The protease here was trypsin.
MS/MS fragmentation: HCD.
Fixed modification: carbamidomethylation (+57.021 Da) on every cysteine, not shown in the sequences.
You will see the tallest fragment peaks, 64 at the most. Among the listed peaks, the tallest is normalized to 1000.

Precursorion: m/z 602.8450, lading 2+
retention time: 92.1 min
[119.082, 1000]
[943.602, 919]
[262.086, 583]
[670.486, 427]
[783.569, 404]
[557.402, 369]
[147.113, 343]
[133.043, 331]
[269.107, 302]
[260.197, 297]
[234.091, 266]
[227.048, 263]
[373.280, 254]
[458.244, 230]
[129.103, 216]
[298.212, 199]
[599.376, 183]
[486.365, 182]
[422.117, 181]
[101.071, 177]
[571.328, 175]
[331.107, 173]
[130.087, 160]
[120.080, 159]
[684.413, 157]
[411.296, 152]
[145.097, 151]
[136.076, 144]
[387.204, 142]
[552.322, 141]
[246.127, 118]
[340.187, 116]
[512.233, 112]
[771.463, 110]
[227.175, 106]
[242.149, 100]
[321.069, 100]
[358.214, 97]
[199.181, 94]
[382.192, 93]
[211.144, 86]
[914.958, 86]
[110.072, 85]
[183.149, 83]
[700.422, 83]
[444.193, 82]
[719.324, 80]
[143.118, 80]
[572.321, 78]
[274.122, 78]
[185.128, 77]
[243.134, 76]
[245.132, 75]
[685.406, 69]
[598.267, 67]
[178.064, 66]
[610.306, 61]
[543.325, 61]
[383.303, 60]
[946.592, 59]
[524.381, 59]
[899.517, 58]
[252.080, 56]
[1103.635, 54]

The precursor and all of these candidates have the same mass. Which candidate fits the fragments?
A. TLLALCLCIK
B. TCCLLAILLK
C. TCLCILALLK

B
Compare the matched b and y ions: 4 for A, 13 for B and 9 for C.

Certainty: firm
Matched peaks:
129.10  y(1)-H2O+
130.09  y(1)-NH3+
133.04  imm C(cam)
147.11  y(1)+
185.13  internal LA
199.18  internal LL-CO
227.18  internal LL
234.09  a(2)+
246.13  internal CL-CO
260.20  y(2)+
262.09  b(2)+
274.12  internal CL
298.21  internal LLA
321.07  internal CC
373.28  y(3)+
387.20  internal CLL
411.30  internal LLAI
422.12  b(3)+
458.24  internal CLLA
486.37  y(4)+
552.32  y(9)++
557.40  y(5)+
670.49  y(6)+
719.32  b(6)+
783.57  y(7)+
943.60  y(8)+
1103.64  y(9)+